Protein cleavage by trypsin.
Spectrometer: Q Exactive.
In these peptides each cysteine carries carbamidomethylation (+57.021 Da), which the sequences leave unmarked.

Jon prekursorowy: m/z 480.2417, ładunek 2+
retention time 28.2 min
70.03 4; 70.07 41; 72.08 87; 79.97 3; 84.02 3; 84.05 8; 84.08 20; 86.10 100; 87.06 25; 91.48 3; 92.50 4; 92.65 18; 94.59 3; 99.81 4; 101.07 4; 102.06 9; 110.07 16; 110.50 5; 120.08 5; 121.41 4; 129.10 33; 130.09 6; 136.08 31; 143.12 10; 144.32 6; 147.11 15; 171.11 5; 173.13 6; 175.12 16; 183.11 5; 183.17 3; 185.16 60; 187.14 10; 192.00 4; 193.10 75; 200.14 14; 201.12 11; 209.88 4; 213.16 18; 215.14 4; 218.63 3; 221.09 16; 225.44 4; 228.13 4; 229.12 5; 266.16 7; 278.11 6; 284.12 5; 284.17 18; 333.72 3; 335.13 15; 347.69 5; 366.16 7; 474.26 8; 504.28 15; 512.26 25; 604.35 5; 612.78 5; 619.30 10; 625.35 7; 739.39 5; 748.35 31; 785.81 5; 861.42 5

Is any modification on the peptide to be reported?
Nope.

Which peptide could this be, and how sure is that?
GYNLPMHK, 0.99

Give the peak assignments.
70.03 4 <unknown>; 70.07 41 <imm P>; 72.08 87 <unknown>; 79.97 3 <unknown>; 84.02 3 <unknown>; 84.05 8 <unknown>; 84.08 20 <imm K-17>; 86.10 100 <imm L/I>; 87.06 25 <imm N>; 91.48 3 <unknown>; 92.50 4 <unknown>; 92.65 18 <unknown>; 94.59 3 <unknown>; 99.81 4 <unknown>; 101.07 4 <unknown>; 102.06 9 <unknown>; 110.07 16 <imm H>; 110.50 5 <unknown>; 120.08 5 <unknown>; 121.41 4 <unknown>; 129.10 33 <y1-18>; 130.09 6 <y1-17>; 136.08 31 <imm Y>; 143.12 10 <unknown>; 144.32 6 <unknown>; 147.11 15 <y1>; 171.11 5 <unknown>; 173.13 6 <unknown>; 175.12 16 <unknown>; 183.11 5 <unknown>; 183.17 3 <unknown>; 185.16 60 <unknown>; 187.14 10 <unknown>; 192.00 4 <unknown>; 193.10 75 <a2>; 200.14 14 <internal NL-28>; 201.12 11 <unknown>; 209.88 4 <unknown>; 213.16 18 <unknown>; 215.14 4 <unknown>; 218.63 3 <unknown>; 221.09 16 <b2>; 225.44 4 <unknown>; 228.13 4 <internal NL>; 229.12 5 <unknown>; 266.16 7 <y2-18>; 278.11 6 <internal YN>; 284.12 5 <unknown>; 284.17 18 <y2>; 333.72 3 <unknown>; 335.13 15 <b3>; 347.69 5 <unknown>; 366.16 7 <internal PMH>; 474.26 8 <unknown>; 504.28 15 <unknown>; 512.26 25 <y4>; 604.35 5 <unknown>; 612.78 5 <unknown>; 619.30 10 <unknown>; 625.35 7 <y5>; 739.39 5 <y6>; 748.35 31 <unknown>; 785.81 5 <unknown>; 861.42 5 <unknown>